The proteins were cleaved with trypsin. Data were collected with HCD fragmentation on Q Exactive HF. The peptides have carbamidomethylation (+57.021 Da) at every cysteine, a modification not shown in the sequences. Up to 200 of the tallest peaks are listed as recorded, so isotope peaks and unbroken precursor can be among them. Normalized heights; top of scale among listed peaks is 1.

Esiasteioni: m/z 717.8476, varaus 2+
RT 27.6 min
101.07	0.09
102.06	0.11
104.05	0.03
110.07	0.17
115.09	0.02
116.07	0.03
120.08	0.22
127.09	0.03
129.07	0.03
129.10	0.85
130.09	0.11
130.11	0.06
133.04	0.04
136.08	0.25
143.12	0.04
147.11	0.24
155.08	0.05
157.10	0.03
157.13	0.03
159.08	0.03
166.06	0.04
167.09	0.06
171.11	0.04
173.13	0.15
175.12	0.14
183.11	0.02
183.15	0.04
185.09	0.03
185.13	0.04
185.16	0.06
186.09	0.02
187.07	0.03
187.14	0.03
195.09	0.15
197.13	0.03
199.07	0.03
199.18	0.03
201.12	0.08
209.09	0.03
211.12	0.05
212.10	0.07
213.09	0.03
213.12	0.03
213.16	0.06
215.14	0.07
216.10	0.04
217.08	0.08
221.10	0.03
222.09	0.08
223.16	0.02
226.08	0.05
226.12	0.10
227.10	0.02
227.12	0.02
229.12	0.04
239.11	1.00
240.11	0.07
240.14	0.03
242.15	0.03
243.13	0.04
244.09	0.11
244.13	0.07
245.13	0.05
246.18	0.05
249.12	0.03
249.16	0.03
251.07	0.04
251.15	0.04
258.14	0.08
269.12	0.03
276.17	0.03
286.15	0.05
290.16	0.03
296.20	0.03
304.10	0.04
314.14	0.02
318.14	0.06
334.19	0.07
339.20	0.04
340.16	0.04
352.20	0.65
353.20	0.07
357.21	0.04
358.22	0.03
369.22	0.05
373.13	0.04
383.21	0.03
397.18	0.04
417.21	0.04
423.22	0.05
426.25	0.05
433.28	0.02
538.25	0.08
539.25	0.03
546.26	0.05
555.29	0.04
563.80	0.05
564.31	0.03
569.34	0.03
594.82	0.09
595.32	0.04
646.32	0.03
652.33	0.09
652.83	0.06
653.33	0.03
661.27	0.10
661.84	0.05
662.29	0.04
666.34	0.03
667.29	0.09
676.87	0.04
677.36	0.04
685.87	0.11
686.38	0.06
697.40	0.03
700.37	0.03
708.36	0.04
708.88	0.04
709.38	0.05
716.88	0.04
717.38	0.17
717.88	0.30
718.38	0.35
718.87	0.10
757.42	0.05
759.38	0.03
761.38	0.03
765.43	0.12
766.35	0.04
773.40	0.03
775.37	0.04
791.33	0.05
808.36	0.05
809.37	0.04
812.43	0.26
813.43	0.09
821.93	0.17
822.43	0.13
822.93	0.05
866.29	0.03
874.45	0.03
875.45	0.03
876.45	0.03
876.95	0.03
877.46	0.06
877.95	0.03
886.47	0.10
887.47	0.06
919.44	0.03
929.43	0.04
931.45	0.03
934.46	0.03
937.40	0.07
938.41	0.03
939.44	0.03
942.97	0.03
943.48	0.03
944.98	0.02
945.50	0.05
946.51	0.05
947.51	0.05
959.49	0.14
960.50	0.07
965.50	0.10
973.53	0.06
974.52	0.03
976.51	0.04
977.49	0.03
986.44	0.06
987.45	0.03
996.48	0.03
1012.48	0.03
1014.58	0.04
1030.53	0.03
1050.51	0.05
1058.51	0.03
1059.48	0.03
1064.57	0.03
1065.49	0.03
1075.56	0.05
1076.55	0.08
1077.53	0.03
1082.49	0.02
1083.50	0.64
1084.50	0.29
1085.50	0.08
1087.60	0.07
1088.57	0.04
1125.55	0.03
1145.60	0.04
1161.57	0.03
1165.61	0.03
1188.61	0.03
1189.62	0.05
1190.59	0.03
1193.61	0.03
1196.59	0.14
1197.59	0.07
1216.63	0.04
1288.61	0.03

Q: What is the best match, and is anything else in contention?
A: THLPGYVEDFEK [0.99]

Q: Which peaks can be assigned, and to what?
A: 147.11 is y1; 423.22 is y3; 538.25 is y4; 667.29 is y5; 929.43 is y7; 986.44 is y8; 1083.50 is y9; 1196.59 is y10; 239.11 is b2; 352.20 is b3; 1012.48 is b9; 129.10 is y1-H2O; 130.09 is y1-NH3; 258.14 is y2-H2O; 1065.49 is y9-H2O; 221.10 is b2-H2O; 334.19 is b3-H2O; 211.12 is a2; 318.14 is internal PGY; 417.21 is internal PGYV; 546.26 is internal PGYVE; 102.06 is immonium E; 110.07 is immonium H; 120.08 is immonium F; 136.08 is immonium Y; 130.11 is y1-H2O+i; 353.20 is b3+i; 539.25 is y4+i; 987.45 is y8+i; 1084.50 is y9+i; 1085.50 is y9+2i; 1197.59 is y10+i

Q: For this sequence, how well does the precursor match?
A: Taking 717.8486 as the calculated m/z, the error equals -1.4 ppm.

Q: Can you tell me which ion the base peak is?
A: m/z 239.11 is b2: the first 2 residues (TH), charge 1+.

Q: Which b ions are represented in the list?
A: b2, b3 and b9.

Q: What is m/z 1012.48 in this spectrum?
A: Peak at m/z 1012.48, assigned b9: the first 9 residues (THLPGYVED), charge 1+.